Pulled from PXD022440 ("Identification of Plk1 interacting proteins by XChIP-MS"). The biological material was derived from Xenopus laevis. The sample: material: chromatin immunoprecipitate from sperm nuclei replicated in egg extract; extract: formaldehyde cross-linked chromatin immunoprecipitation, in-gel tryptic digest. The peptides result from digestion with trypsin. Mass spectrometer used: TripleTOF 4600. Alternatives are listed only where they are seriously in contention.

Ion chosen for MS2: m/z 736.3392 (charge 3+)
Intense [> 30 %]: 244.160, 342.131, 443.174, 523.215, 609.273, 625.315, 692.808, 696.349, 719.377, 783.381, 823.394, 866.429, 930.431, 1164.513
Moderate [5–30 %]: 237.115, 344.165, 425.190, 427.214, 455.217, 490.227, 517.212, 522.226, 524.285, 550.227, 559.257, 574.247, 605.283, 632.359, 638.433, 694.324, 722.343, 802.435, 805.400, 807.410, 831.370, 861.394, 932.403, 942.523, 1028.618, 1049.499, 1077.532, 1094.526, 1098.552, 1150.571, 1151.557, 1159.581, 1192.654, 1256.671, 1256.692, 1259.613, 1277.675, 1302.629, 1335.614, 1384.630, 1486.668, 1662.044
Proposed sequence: SKYDDITPEDIM[+15.9949]SAAM[+15.9949]YPK [90%]
Mods: oxidation on M12 and oxidation on M16; Calculated mass: 2205.9810 Da; Mass error: +6.7 ppm; Share of listed intensity explained: 43%; Bonds covered: 8 of 18; Protein match: Pyruvate carboxylase (LOC108715122, A0A1L8GCZ4); Position in protein: 996-1014; Taxon: Xenopus laevis; Neutral mass: 2205.996 Da; Order not shown by the fragments: S1-I6, P8-E9, A15-K19
Ions assigned: internal-PEDI (455.217), internal-KYDD (522.226), b10-NH3++ (574.247), y5 (625.315), y12++ (692.808), y6 (696.349), y7-CH4SO (719.377), b6 (722.343), y7 (783.381), b7 (823.394), y8 (930.431), b9 (1049.499), y10-CH4SO (1094.526), b10 (1164.513), b11-H2O (1259.613), y12 (1384.630)